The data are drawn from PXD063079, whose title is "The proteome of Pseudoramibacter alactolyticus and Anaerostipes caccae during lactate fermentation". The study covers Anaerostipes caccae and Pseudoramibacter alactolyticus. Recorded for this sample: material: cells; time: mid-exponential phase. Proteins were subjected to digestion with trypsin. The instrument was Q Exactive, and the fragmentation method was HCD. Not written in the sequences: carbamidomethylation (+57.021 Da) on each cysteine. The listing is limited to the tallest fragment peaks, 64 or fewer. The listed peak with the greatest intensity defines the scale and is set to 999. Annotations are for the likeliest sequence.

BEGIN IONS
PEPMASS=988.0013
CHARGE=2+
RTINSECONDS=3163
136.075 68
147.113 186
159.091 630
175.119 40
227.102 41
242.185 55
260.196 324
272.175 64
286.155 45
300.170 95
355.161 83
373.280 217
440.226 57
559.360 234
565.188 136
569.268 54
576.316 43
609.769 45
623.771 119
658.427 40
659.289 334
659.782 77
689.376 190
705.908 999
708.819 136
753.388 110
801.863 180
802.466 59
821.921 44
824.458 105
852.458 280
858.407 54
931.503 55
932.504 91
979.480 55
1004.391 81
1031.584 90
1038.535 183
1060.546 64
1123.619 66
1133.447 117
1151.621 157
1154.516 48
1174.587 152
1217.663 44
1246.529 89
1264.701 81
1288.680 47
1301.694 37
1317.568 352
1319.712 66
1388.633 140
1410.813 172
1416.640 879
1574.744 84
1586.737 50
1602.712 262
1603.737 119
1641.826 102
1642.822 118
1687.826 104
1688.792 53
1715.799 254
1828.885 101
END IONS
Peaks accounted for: 147.11: y1, 260.20: y2, 373.28: y3, 559.36: y4, 658.43: y5, 1410.81: y12, 705.91: y12++, 565.19: b5, 1133.45: b10, 1246.53: b11, 623.77: b11++, 1317.57: b12, 659.29: b12++, 1416.64: b13, 708.82: b13++, 1602.71: b14, 801.86: b14++, 1715.80: b15, 858.41: b15++, 1828.89: b16, 242.19: y2-H2O, 1388.63: a13, 979.48: p-NH3++, 272.18: internal-WL-CO, 286.16: internal-VW, 300.17: internal-WL, 440.23: internal-DPRA, 569.27: internal-PRADE, 136.08: imm Y, 159.09: imm W
Match: YGNDDPRADEIAVWLLK
Certainty: 0.99
Chemical formula: C89H135N23O28 | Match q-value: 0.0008 | Taxon: Pseudoramibacter alactolyticus | Observed mass: 1973.988 Da | Stretches of unproven order: Y1-D5, P6-E10